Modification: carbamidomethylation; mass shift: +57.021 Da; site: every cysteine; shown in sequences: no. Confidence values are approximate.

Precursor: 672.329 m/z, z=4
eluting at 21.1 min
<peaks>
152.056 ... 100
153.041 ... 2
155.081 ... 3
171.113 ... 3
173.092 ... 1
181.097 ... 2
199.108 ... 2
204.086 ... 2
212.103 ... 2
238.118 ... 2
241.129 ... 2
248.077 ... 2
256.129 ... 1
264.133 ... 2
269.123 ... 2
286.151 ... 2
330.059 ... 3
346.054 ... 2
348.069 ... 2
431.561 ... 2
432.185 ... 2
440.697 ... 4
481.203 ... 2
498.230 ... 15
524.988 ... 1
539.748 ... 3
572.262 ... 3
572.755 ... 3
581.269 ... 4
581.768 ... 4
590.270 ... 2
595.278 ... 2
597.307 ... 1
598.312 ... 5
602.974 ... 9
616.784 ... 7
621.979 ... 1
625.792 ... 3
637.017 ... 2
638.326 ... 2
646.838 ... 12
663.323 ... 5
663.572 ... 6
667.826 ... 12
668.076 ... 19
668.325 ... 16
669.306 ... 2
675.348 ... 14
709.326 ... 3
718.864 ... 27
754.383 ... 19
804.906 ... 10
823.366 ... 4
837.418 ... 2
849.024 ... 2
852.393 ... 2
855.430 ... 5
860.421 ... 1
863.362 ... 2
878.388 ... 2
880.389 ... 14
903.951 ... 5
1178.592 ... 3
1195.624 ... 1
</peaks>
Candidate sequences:
1) REPDPNGGGPTTASGPPAAAEEAQRPR (99%)
Elemental formula: C110H176N38O41
Theoretical neutral mass: 2685.2855 Da
Matched intensity: 64%
Backbone bonds with an ion: 13 of 26
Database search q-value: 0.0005
Neutral mass: 2685.287 Da
Order not fixed by the main ion series: R1-E2, P3-D4, P17-R27
Peak identities:
| m/z | ion |
|---|---|
| 1195.624 | y11 |
| 598.312 | y11++ |
| 646.838 | y12++ |
| 431.561 | y12+++ |
| 675.348 | y13++ |
| 718.864 | y14++ |
| 754.383 | y15++ |
| 804.906 | y16++ |
| 855.430 | y17++ |
| 903.951 | y18++ |
| 602.974 | y18+++ |
| 621.979 | y19+++ |
| 286.151 | b2 |
| 498.230 | b4 |
| 595.278 | b5 |
| 709.326 | b6 |
| 823.366 | b8 |
| 880.389 | b9 |
| 440.697 | b9++ |
| 539.748 | b11++ |
| 590.270 | b12++ |
| 625.792 | b13++ |
| 669.306 | b14++ |
| 1178.592 | y11-NH3 |
| 638.326 | y12-NH3++ |
| 269.123 | b2-NH3 |
| 481.203 | b4-NH3 |
| 863.362 | b9-NH3 |
| 432.185 | b9-NH3++ |
| 581.269 | b12-H2O++ |
| 616.784 | b13-H2O++ |
| 852.393 | a9 |
| 667.826 | parent-H2O++++ |
| 668.076 | parent-NH3++++ |
| 155.081 | internal GP |
| 171.113 | internal PT-CO |
| 173.092 | internal TA |
| 181.097 | internal PT-H2O |
| 199.108 | internal PT |
| 212.103 | internal PN |
| 238.118 | internal GPT-H2O |
| 256.129 | internal GPT |
| 581.768 | b12-H2O++ isotope |
| 668.325 | parent-NH3++++ isotope |

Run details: Digestion enzyme: trypsin. Fragmentation used: HCD.